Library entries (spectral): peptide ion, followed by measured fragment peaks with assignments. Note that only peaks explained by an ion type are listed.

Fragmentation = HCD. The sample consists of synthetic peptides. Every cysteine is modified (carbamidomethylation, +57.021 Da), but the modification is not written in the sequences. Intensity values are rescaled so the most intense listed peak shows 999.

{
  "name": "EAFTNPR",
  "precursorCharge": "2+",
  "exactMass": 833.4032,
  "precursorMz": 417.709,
  "ions": [[120.081, 772, "imm(F)"], [173.092, 216, "a2"], [175.119, 66, "y1"], [183.076, 192, "b2-H2O"], [191.118, 22, "int(AF-CO)"], [201.087, 163, "b2"], [216.098, 50, "int(TN)"], [219.113, 13, "int(AF)"], [221.128, 129, "int(FT-CO)"], [231.113, 46, "int(FT-H2O)"], [244.135, 45, "y4 2+"], [249.123, 109, "int(FT)"], [254.161, 11, "y2-H2O"], [255.145, 40, "y2-NH3"], [272.172, 905, "y2"], [308.664, 125, "y5-H2O 2+"], [317.669, 295, "y5 2+"], [330.145, 128, "b3-H2O"], [344.182, 50, "y6-H2O 2+"], [345.156, 37, "int(FTN-H2O)"], [348.155, 15, "b3"], [363.166, 25, "int(FTN)"], [368.205, 11, "y3-H2O"], [369.188, 38, "y3-NH3"], [386.214, 687, "y3"], [431.192, 136, "b4-H2O"], [469.251, 26, "y4-H2O"], [470.232, 12, "y4-NH3"], [487.262, 999, "y4"], [545.236, 13, "b5-H2O"], [616.320, 28, "y5-H2O"], [617.308, 12, "y5-NH3"], [634.331, 604, "y5"], [705.368, 61, "y6"]]
}
P(correct): 99%

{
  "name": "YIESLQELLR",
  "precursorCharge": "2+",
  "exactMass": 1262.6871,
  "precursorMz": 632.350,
  "ions": [[136.076, 74, "imm(Y)"], [173.128, 10, "int(SL-CO)"], [175.119, 74, "y1"], [201.124, 14, "int(SL)"], [243.135, 10, "int(IE)"], [249.160, 647, "a2"], [277.155, 508, "b2"], [288.203, 82, "y2"], [401.285, 46, "y3"], [406.197, 166, "b3"], [475.219, 32, "b4-H2O"], [485.275, 18, "y8-H2O 2+"], [493.229, 71, "b4"], [494.280, 74, "y8 2+"], [530.330, 95, "y4"], [550.819, 49, "y9 2+"], [578.318, 29, "a5"], [588.305, 77, "b5-H2O"], [606.312, 55, "b5"], [623.346, 137, "prec-H2O 2+"], [658.388, 263, "y5"], [734.370, 29, "b6"], [771.472, 95, "y6"], [858.504, 341, "y7"], [969.536, 43, "y8-H2O"], [970.528, 20, "y8-NH3"], [976.503, 47, "b8"], [987.547, 999, "y8"], [1089.581, 28, "b9"], [1100.621, 26, "y9"]]
}
P(correct): 99%

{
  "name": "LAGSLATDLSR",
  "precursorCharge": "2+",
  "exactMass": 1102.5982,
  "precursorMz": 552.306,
  "ions": [[157.133, 240, "a2"], [175.119, 30, "y1"], [185.128, 472, "b2"], [242.150, 103, "b3"], [262.151, 48, "y2"], [301.187, 51, "a4"], [311.171, 92, "b4-H2O"], [329.182, 253, "b4"], [375.234, 60, "y3"], [414.270, 133, "a5"], [424.255, 185, "b5-H2O"], [442.267, 272, "b5"], [451.240, 90, "y9-H2O 2+"], [460.246, 138, "y9 2+"], [485.310, 36, "a6"], [486.759, 30, "y10-H2O 2+"], [490.263, 114, "y4"], [495.292, 87, "b6-H2O"], [495.764, 125, "y10 2+"], [513.302, 107, "b6"], [543.301, 667, "prec-H2O 2+"], [591.309, 427, "y5"], [596.339, 32, "b7-H2O"], [614.352, 25, "b7"], [662.346, 999, "y6"], [729.374, 23, "b8"], [775.431, 296, "y7"], [862.460, 130, "y8"], [901.470, 24, "y9-H2O"], [919.484, 786, "y9"], [990.524, 140, "y10"]]
}
P(correct): 99%